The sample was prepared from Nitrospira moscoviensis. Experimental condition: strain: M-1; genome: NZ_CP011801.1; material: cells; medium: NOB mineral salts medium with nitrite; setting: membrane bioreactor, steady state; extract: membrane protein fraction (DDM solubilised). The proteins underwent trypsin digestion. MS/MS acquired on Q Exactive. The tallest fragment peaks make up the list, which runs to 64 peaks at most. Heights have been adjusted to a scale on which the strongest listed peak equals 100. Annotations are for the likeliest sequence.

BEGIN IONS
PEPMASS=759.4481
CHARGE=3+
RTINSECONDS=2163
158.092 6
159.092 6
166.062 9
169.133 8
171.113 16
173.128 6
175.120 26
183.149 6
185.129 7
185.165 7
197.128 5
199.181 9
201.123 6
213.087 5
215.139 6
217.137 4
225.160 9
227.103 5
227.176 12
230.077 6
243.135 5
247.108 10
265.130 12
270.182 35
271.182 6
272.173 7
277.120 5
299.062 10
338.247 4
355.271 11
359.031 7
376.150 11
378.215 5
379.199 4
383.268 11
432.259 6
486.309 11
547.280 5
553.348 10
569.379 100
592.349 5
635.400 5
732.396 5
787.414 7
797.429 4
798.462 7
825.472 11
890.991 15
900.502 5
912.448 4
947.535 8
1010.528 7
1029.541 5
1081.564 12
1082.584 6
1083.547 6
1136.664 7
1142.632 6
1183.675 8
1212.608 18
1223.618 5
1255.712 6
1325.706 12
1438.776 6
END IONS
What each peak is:
175.12: y1 +R
569.38: y5
1136.66: y10
825.47: y15^2+
890.99: y16^2+ +M
947.54: y17^2+ +L
171.11: b2 +IG
270.18: b3 +V
383.27: b4 +I
158.09: y1-17
355.27: a4
Candidate sequences:
1. IGVILMAATNRPEILDPALLR (prob. 0.90)
Theoretical neutral mass: 2275.3086 Da | Precursor mass error: +6.1 ppm | Backbone bonds with an ion: 8 of 20 | Protein match: ATP-dependent zinc metalloprotease FtsH (ftsH, A0A0K2GHB2) | Position in protein: 294-314 | Measured neutral mass: 2275.322 Da